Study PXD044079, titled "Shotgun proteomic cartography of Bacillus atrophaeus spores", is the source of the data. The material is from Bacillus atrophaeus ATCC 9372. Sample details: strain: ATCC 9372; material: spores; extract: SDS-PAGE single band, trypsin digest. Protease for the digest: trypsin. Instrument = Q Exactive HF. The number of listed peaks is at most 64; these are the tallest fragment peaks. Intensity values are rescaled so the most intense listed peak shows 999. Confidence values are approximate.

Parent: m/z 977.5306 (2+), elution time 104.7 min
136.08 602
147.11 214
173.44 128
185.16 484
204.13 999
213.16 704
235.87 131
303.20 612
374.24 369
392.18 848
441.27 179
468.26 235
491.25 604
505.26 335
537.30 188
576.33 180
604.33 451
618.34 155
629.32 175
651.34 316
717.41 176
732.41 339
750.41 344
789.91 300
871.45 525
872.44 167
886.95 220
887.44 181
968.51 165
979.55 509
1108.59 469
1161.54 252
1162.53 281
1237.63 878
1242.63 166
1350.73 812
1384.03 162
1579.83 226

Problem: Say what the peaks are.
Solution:
| m/z | ion |
|---|---|
| 147.11 | y1 |
| 204.13 | y2 |
| 303.20 | y3 |
| 374.24 | y4 |
| 537.30 | y5 |
| 651.34 | y6 |
| 750.41 | y7 |
| 979.55 | y9 |
| 1108.59 | y10 |
| 1237.63 | y11 |
| 1350.73 | y12 |
| 732.41 | y13^2 |
| 789.91 | y14^2 |
| 871.45 | y15^2 |
| 213.16 | b2 |
| 491.25 | b4 |
| 604.33 | b5 |
| 717.41 | b6 |
| 185.16 | a2 |
| 576.33 | a5 |
| 968.51 | precursor-H2O^2 |
| 392.18 | int. LYD |
| 505.26 | int. LYDL |
| 136.08 | imm Y |

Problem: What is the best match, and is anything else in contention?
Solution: VLYDLLEETKVNYAVGK (almost certain, 99%)

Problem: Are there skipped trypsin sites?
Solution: 1 found, after K10.

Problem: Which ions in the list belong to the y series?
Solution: y1, y2, y3, y4, y5, y6, y7, y9, y10, y11, y12, y13, y14 and y15.

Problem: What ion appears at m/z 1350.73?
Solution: At m/z 1350.73: y12, corresponding to the last 12 residues (LEETKVNYAVGK), charge 1+.